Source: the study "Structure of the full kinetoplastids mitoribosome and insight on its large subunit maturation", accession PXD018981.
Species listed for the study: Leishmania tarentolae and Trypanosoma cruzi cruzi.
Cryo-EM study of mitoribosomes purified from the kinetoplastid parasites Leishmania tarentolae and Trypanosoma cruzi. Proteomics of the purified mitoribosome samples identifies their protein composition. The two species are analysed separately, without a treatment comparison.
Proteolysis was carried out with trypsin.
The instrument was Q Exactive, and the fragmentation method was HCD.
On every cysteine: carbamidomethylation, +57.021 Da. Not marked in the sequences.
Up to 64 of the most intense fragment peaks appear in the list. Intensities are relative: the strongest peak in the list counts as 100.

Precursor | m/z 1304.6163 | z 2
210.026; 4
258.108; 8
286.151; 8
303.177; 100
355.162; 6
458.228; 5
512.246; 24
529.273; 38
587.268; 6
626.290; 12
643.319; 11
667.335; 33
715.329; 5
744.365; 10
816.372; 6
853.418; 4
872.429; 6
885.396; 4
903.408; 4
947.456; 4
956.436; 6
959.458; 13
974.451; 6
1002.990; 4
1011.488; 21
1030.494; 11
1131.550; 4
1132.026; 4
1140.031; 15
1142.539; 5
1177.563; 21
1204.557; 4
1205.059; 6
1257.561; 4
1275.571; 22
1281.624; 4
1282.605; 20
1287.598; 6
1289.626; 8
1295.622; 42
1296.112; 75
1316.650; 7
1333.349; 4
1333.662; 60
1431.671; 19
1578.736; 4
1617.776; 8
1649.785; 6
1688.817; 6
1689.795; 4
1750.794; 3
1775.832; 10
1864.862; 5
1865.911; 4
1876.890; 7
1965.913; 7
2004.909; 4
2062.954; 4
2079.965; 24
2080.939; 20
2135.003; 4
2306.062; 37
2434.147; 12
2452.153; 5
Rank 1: LSEQEQTSASVDRFASQTNPEQR
Reliability: secure
Mods: none
Molecular formula: C106H170N34O43
Explained intensity: 88%
Backbone bonds with an ion: 18 of 22
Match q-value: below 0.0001
Species: Leishmania tarentolae
Marked peaks:
258.11 → int. EQ
286.15 → y(2)-NH3
303.18 → y(2)
355.16 → int. PEQ
458.23 → b(4)
512.25 → y(4)-NH3
529.27 → y(4)
587.27 → b(5)
626.29 → y(5)-NH3
643.32 → y(5)
667.34 → y(11)^2
715.33 → b(6)
744.37 → y(6)
816.37 → b(7)
853.42 → y(15)^2
872.43 → y(7)
885.40 → b(8)-H2O
903.41 → b(8)
947.46 → y(17)^2
956.44 → b(9)-H2O
959.46 → y(8)
974.45 → b(9)
1011.49 → y(18)^2
1030.49 → y(9)
1140.03 → y(20)^2
1142.54 → b(11)-H2O
1177.56 → y(10)
1204.56 → y(21)^2
1205.06 → y(21)^2 isotope
1257.56 → b(12)-H2O
1275.57 → b(12)
1295.62 → prec-H2O^2
1296.11 → prec-NH3^2
1316.65 → y(11)-NH3
1333.66 → y(11)
1431.67 → b(13)
1578.74 → b(14)
1617.78 → y(14)-NH3
1649.79 → b(15)
1688.82 → y(15)-NH3
1775.83 → y(16)-NH3
1864.86 → b(17)
1876.89 → y(17)-NH3
1965.91 → b(18)
2062.95 → b(19)-NH3
2079.97 → b(19)
2306.06 → b(21)
2434.15 → b(22)